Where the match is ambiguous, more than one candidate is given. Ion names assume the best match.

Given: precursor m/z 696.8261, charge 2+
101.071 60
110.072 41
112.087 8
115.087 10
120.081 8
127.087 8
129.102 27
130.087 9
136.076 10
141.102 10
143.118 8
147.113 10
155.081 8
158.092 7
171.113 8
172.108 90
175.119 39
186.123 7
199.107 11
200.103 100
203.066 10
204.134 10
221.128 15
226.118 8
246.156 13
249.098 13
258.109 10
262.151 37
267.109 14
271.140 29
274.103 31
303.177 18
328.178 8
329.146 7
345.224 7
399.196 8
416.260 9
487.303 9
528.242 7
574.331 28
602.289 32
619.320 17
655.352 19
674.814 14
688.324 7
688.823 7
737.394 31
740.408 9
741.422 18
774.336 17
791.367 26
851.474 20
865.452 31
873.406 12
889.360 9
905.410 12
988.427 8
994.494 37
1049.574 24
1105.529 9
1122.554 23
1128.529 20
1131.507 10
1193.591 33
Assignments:
mz,ion
175.119,y1+
262.151,y2+
602.289,y5+
791.367,b7+
774.336,y7+
619.320,b5+
221.128,a2+
905.410,b8+
1131.507,b10+
889.360,y8+
120.081,imm(F)
112.087,imm(R-NH3)
988.427,y9+
158.092,y1-NH3+
Putative peptide: TFRVDGDNPESR 90%
Mods: none; Theoretical neutral mass: 1391.6430 Da; Bond coverage: 7 of 11; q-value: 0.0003; Source protein: Integrin beta-4 (Itgb4, A2A863); Protein positions: 1685-1696; Species: Mus musculus; Measured neutral mass: 1391.638 Da

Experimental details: The study's record names Homo sapiens and Mus musculus. Experimental condition: strain: 4T1 (breast cancer cell line); material: exosomes from cell culture supernatant; extract: sequential ultracentrifugation, tryptic digest. Proteins were digested with trypsin. Dissociation method: HCD.